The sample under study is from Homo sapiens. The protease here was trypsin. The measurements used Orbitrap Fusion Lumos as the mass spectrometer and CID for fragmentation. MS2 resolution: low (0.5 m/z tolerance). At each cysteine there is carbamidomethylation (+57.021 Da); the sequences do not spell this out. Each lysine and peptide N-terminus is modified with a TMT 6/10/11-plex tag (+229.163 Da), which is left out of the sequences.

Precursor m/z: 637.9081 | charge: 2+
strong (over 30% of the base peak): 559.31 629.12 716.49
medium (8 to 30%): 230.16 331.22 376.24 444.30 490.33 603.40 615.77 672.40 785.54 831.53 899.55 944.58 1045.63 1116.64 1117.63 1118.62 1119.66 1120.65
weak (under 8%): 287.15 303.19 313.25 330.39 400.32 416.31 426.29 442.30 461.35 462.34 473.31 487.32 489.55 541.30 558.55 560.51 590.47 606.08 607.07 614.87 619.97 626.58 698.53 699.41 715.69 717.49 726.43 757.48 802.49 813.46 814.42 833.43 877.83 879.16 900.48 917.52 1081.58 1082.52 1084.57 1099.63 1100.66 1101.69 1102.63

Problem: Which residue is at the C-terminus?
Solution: Lysine, symbol K.

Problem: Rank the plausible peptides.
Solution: TLDLINK (firm, 99%)

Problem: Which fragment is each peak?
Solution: 303.19 a(1); 331.22 b(1); 376.24 y(1); 444.30 b(2); 473.31 y(2)-17; 490.33 y(2); 559.31 b(3); 560.51 b(3) isotope; 603.40 y(3); 629.12 precursor-18(2+); 672.40 b(4); 716.49 y(4); 717.49 y(4) isotope; 757.48 a(5); 785.54 b(5); 831.53 y(5); 899.55 b(6); 900.48 b(6) isotope; 944.58 y(6)

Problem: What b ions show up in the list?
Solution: b1, b2, b3, b4, b5 and b6.